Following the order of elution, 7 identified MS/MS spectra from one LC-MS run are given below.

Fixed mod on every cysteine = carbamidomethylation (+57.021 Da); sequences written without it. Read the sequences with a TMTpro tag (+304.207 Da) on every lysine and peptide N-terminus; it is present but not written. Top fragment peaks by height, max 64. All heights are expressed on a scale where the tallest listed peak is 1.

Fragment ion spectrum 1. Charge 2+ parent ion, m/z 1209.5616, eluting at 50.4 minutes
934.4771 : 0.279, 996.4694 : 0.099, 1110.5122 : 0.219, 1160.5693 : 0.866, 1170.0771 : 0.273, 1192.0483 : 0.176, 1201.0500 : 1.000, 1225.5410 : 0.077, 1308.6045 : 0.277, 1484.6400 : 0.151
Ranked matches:
  TGVAGEDMQDNSGTY[Phospho]GK | 0.90
Theoretical neutral mass: 2417.1067 Da; Matched intensity: 87%
Matched peaks:
934.4771 : 0.279 b7+, 996.4694 : 0.099 y6+, 1110.5122 : 0.219 y7+, 1160.5693 : 0.866 p-H3PO4++, 1170.0771 : 0.273 none, 1192.0483 : 0.176 none, 1201.0500 : 1.000 p-NH3++, 1225.5410 : 0.077 y8+, 1308.6045 : 0.277 b10+, 1484.6400 : 0.151 y10+

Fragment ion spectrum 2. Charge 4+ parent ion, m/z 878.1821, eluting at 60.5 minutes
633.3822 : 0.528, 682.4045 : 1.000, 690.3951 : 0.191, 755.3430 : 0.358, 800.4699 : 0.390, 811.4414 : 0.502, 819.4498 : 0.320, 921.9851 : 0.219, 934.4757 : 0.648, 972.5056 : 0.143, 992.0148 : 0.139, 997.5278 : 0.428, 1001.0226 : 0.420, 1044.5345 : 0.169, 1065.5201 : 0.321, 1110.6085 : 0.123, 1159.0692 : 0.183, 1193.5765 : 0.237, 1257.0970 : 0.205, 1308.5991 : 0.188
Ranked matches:
  TGVAGEDMQDNSGTY[Phospho]GKIWEGSSK | 0.99
Theoretical neutral mass: 3508.7003 Da; Matched intensity: 92%; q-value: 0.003
Matched peaks:
633.3822 : 0.528 b4+, 682.4045 : 1.000 y4+, 690.3951 : 0.191 none, 755.3430 : 0.358 none, 800.4699 : 0.390 y9++, 811.4414 : 0.502 y5+, 819.4498 : 0.320 b6+, 921.9851 : 0.219 y10++, 934.4757 : 0.648 b7+, 972.5056 : 0.143 y11++, 992.0148 : 0.139 y12-H2O++, 997.5278 : 0.428 y6+, 1001.0226 : 0.420 y12++, 1044.5345 : 0.169 y13++, 1065.5201 : 0.321 b8+, 1110.6085 : 0.123 y7+, 1159.0692 : 0.183 y15++, 1193.5765 : 0.237 b9+, 1257.0970 : 0.205 b18++, 1308.5991 : 0.188 b10+

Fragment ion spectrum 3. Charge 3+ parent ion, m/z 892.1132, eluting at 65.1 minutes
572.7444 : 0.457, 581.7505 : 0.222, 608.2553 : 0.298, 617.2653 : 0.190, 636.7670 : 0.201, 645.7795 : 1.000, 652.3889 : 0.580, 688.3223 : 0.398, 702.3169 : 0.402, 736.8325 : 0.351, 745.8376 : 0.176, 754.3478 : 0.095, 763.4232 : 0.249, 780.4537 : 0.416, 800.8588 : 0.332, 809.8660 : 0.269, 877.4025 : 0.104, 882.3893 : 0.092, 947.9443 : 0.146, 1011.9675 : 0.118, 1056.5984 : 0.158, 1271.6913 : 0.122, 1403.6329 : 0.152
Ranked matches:
  FHY[Phospho]DNTAGISQYLQNSK | 0.99
Theoretical neutral mass: 2673.3085 Da; Matched intensity: 91%; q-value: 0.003
Matched peaks:
572.7444 : 0.457 b6-H2O++, 581.7505 : 0.222 b6++, 608.2553 : 0.298 b7-H2O++, 617.2653 : 0.190 b7++, 636.7670 : 0.201 b8-H2O++, 645.7795 : 1.000 b8++, 652.3889 : 0.580 y3+, 688.3223 : 0.398 none, 702.3169 : 0.402 b9++, 736.8325 : 0.351 b10-H2O++, 745.8376 : 0.176 b10++, 754.3478 : 0.095 none, 763.4232 : 0.249 y4-NH3+, 780.4537 : 0.416 y4+, 800.8588 : 0.332 b11-H2O++, 809.8660 : 0.269 b11++, 877.4025 : 0.104 none, 882.3893 : 0.092 b12-H2O++, 947.9443 : 0.146 b13++, 1011.9675 : 0.118 b14++, 1056.5984 : 0.158 y6+, 1271.6913 : 0.122 y8+, 1403.6329 : 0.152 b9+

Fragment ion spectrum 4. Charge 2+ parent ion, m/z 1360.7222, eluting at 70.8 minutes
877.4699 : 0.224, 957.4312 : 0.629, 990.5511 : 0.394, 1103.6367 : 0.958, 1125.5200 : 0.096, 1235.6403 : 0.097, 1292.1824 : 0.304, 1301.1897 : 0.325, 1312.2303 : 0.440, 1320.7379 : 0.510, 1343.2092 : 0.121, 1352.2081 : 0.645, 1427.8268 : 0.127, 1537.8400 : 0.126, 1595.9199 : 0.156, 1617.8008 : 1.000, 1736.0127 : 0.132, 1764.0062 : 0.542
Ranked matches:
  VSSQGNLIPARPAPAPPLY[Phospho]SSLT | 0.85
Theoretical neutral mass: 2719.4271 Da; Matched intensity: 82%; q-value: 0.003
Matched peaks:
877.4699 : 0.224 b6+, 957.4312 : 0.629 y8+, 990.5511 : 0.394 b7+, 1103.6367 : 0.958 b8+, 1125.5200 : 0.096 y10+, 1235.6403 : 0.097 b21-H2O++, 1292.1824 : 0.304 b22-H2O++, 1301.1897 : 0.325 b22++, 1312.2303 : 0.440 none, 1320.7379 : 0.510 none, 1343.2092 : 0.121 none, 1352.2081 : 0.645 p-NH3++, 1427.8268 : 0.127 b11+, 1537.8400 : 0.126 none, 1595.9199 : 0.156 b13+, 1617.8008 : 1.000 y15+, 1736.0127 : 0.132 a15+, 1764.0062 : 0.542 b15+

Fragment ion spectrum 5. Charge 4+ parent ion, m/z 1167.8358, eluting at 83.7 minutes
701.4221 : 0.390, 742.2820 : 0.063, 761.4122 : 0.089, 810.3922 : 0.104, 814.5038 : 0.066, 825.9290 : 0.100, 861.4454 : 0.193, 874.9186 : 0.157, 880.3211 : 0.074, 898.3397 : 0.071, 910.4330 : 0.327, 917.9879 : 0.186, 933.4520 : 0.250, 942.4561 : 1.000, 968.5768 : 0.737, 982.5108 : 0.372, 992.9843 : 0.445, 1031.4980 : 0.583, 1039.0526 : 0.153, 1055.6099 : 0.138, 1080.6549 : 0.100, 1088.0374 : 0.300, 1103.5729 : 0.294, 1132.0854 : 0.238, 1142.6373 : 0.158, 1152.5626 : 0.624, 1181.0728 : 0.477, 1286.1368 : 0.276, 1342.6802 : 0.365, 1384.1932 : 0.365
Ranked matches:
  KLDDQS[Phospho]EDEALELEGPLITPGSGSIY[Phospho]SSPGLYSK | 0.99
Theoretical neutral mass: 4667.3006 Da; Matched intensity: 98%
Matched peaks:
701.4221 : 0.390 y3+, 742.2820 : 0.063 none, 761.4122 : 0.089 b8-H3PO4++, 810.3922 : 0.104 b8++, 814.5038 : 0.066 y4+, 825.9290 : 0.100 b9-H3PO4++, 861.4454 : 0.193 b10-H3PO4++, 874.9186 : 0.157 b9++, 880.3211 : 0.074 none, 898.3397 : 0.071 none, 910.4330 : 0.327 b10++, 917.9879 : 0.186 b11-H3PO4++, 933.4520 : 0.250 y15-H2O++, 942.4561 : 1.000 y15++, 968.5768 : 0.737 y6+, 982.5108 : 0.372 b12-H3PO4++, 992.9843 : 0.445 y16++, 1031.4980 : 0.583 b12++, 1039.0526 : 0.153 b13-H3PO4++, 1055.6099 : 0.138 y7+, 1080.6549 : 0.100 b4+, 1088.0374 : 0.300 b13++, 1103.5729 : 0.294 b14-H3PO4++, 1132.0854 : 0.238 b15-H3PO4++, 1142.6373 : 0.158 y8+, 1152.5626 : 0.624 b14++, 1181.0728 : 0.477 b15++, 1286.1368 : 0.276 b17++, 1342.6802 : 0.365 b18++, 1384.1932 : 0.365 b19-H2O++

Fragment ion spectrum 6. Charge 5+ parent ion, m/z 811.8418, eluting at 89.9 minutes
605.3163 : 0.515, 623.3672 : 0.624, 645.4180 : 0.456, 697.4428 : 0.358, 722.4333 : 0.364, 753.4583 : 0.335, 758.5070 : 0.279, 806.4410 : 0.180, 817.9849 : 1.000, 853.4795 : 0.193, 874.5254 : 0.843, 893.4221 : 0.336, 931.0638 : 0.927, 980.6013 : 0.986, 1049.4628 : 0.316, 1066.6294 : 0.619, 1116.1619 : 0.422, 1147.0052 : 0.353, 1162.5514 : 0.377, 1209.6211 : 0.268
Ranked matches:
  NIILEEGKEILVGDVGQTVDDPY[Phospho]ATFVK | 0.90
Theoretical neutral mass: 4054.1737 Da; Matched intensity: 68%; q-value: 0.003
Matched peaks:
605.3163 : 0.515 y7++, 623.3672 : 0.624 none, 645.4180 : 0.456 b3+, 697.4428 : 0.358 none, 722.4333 : 0.364 none, 753.4583 : 0.335 b8++, 758.5070 : 0.279 b4+, 806.4410 : 0.180 none, 817.9849 : 1.000 b9++, 853.4795 : 0.193 none, 874.5254 : 0.843 b10++, 893.4221 : 0.336 none, 931.0638 : 0.927 b11++, 980.6013 : 0.986 b12++, 1049.4628 : 0.316 none, 1066.6294 : 0.619 b14++, 1116.1619 : 0.422 b15++, 1147.0052 : 0.353 none, 1162.5514 : 0.377 none, 1209.6211 : 0.268 y7+

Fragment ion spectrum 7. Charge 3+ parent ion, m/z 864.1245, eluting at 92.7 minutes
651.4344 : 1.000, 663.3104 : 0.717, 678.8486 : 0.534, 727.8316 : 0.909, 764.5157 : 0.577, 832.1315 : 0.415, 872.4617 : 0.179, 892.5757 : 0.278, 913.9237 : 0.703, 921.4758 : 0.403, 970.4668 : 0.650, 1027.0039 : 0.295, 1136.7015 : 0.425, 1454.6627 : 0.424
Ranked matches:
  RLS[Phospho]EVIY[Phospho]EPFQLLSK | 0.90
Theoretical neutral mass: 2589.3506 Da; Matched intensity: 92%; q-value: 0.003
Matched peaks:
651.4344 : 1.000 y3+, 663.3104 : 0.717 b7++, 678.8486 : 0.534 b8-H3PO4++, 727.8316 : 0.909 b8++, 764.5157 : 0.577 y4+, 832.1315 : 0.415 none, 872.4617 : 0.179 none, 892.5757 : 0.278 y5+, 913.9237 : 0.703 b11++, 921.4758 : 0.403 b12-H3PO4++, 970.4668 : 0.650 b12++, 1027.0039 : 0.295 b13++, 1136.7015 : 0.425 y7+, 1454.6627 : 0.424 b8+

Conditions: Sample organism: Homo sapiens. Phosphoproteomics study of how lung adenocarcinoma cells with ROS1 fusions adapt their signalling shortly after ALK/ROS1 kinase inhibition, focusing on Mig6 and EGFR feedback. Patient-derived ROS1 fusion cells (Cuto28) were treated with DMSO, afatinib, crizotinib or entrectinib, alone or combined with afatinib, in triplicate. The samples were TMT-multiplexed with a pooled boosting channel and profiled for tyrosine and global phosphorylation. Urea lysis, trypsin digestion, phosphotyrosine immunoprecipitation or global IMAC enrichment after high-pH RP fractionation (12 fractions), TMTpro 16-plex labelling, nanoLC-MS/MS on Q Exactive HF-X with top-20 DDA. Proteolytic enzyme: trypsin.